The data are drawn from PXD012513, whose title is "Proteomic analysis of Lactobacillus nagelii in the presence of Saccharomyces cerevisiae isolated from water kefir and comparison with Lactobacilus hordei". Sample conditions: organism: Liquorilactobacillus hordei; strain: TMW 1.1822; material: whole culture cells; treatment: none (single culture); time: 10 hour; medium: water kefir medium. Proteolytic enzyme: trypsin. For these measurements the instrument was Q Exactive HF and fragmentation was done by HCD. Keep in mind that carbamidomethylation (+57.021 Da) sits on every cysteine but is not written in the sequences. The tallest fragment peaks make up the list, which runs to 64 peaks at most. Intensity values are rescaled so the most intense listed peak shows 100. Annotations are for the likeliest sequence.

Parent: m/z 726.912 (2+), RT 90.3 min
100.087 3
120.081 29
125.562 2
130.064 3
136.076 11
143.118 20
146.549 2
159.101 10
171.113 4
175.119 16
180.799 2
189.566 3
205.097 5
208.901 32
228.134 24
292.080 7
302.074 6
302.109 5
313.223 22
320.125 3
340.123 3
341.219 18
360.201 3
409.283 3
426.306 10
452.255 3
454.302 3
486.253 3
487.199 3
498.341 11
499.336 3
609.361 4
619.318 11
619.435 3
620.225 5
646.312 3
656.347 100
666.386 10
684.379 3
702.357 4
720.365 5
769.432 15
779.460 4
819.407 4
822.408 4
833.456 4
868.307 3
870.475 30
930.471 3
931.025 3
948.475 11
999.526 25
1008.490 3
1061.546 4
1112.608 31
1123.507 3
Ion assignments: 143.118 a2, 171.113 b2, 175.119 y1, 228.134 b3, 313.223 a4, 341.219 b4, 360.201 y4, 426.306 a5, 454.302 b5, 656.347 y8, 666.386 b7-H2O, 769.432 y9, 779.460 b8-H2O, 870.475 y10, 999.526 y11, 1112.608 y12
Peptide matches:
  GIGILETIPGAAGGAR | confident, 99%
Modified residues: none
Formula: C63H109N19O20
Cleavages seen: 9 of 15
Neutral mass: 1451.809 Da
Residues the ladder does not order: G1-I2, P9-A12, G13-A15